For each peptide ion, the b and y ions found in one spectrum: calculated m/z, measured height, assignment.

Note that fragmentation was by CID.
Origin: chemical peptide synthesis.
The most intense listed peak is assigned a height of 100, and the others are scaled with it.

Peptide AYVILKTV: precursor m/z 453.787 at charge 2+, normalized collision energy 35
[219.134, 34] y2+ / [235.108, 62] b2+ / [334.176, 61] b3+ / [336.736, 15] y6++ / [347.229, 21] y3+ / [395.247, 10] b7++ / [418.268, 2] y7++ / [460.313, 28] y4+ /
[560.344, 35] b5+ / [573.397, 84] y5+ / [672.465, 100] y6+ / [688.439, 32] b6+ / [789.487, 23] b7+

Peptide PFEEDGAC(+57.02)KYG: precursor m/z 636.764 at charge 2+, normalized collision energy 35
[239.103, 25] y2+ / [245.128, 35] b2+ / [367.198, 23] y3+ / [374.171, 37] b3+ / [503.214, 36] b4+ / [514.703, 2] y9++ / [517.716, 7] b9++ / [527.228, 30] y4+ /
[588.237, 4] y10++ / [598.265, 8] y5+ / [599.248, 100] b10++ / [618.241, 94] b5+ / [655.287, 69] y6+ / [675.262, 5] b6+ / [746.299, 19] b7+ / [770.314, 40] y7+ /
[899.356, 43] y8+ / [906.330, 47] b8+ / [1028.399, 81] y9+ / [1034.425, 74] b9+ / [1175.467, 23] y10+

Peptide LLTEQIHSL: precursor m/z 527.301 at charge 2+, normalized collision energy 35
[219.134, 3] y2+ / [227.175, 25] b2+ / [328.223, 6] b3+ / [356.193, 13] y3+ / [414.217, 17] y7++ / [457.266, 3] b4+ / [461.753, 12] b8++ / [469.277, 10] y4+ /
[470.759, 7] y8++ / [585.324, 5] b5+ / [597.336, 12] y5+ / [698.408, 7] b6+ / [726.378, 13] y6+ / [827.426, 100] y7+ / [835.467, 4] b7+ / [922.499, 1] b8+ /
[940.510, 3] y8+